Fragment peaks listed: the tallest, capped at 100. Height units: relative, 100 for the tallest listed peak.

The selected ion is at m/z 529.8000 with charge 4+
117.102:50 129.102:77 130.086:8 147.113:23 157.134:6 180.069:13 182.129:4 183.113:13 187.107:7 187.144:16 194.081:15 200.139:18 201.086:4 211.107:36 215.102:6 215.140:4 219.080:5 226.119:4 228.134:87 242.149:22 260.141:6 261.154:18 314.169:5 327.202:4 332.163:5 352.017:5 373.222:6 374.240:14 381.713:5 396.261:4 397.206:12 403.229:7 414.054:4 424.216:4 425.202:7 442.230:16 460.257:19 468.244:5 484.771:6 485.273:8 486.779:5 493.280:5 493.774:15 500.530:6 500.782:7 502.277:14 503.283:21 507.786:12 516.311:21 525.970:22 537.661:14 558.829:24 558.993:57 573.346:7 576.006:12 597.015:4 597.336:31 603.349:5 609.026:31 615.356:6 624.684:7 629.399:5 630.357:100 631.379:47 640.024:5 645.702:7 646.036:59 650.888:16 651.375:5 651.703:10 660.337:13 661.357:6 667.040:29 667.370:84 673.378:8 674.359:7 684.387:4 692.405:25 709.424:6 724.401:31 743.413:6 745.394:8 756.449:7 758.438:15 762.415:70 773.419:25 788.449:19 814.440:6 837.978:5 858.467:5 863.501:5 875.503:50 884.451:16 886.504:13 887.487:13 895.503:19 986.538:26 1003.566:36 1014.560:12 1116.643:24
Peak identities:
147.113 → y1 +K
261.154 → y2 +N
374.240 → y3 +L
503.283 → y4 +E
631.379 → y5 +K
762.415 → y6 +M
381.713 → y6^2
875.503 → y7 +I
1003.566 → y8 +Q
502.277 → y8^2
1116.643 → y9 +L
558.829 → y9^2
650.888 → y11^2 +AI
724.401 → y12^2 +M(+15.99)
788.449 → y13^2 +K
525.970 → y13^3
837.978 → y14^2 +V
558.993 → y14^3
895.503 → y15^2 +D
597.336 → y15^3
630.357 → y16^3 +V
228.134 → b2 +VQ
327.202 → b3 +V
442.230 → b4 +D
500.782 → b9^2
743.413 → b13^2
129.102 → y1-H2O
130.086 → y1-NH3
485.273 → y4-H2O
745.394 → y6-NH3
858.467 → y7-NH3
986.538 → y8-NH3
493.280 → y8-H2O^2
493.774 → y8-NH3^2
692.405 → y12-CH4SO^2
756.449 → y13-CH4SO^2
863.501 → y15-CH4SO^2
886.504 → y15-H2O^2
211.107 → b2-NH3
424.216 → b4-H2O
425.202 → b4-NH3
651.375 → b6-H2O
200.139 → a2
187.107 → internal VD-CO
215.102 → internal VD
219.080 → internal M(+15.99)A
242.149 → internal LQ
260.141 → internal MK
314.169 → internal VDV
332.163 → internal M(+15.99)AI
460.257 → internal KM(+15.99)AI
Sequence: VQVDVKM(+15.99)AILQIMKELNK
Conf.: confident, 99%
Other contenders: none in contention
Formula: C93H166N24O27S2
Monoisotopic mass: 2115.1796 Da
From protein: Transcription intermediary factor 1-beta (TRIM28, Q13263)
Location: 291-308
Taxon: Homo sapiens

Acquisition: The sample is from Homo sapiens. The peptides come from proteins digested with trypsin. Fragmentation type: HCD.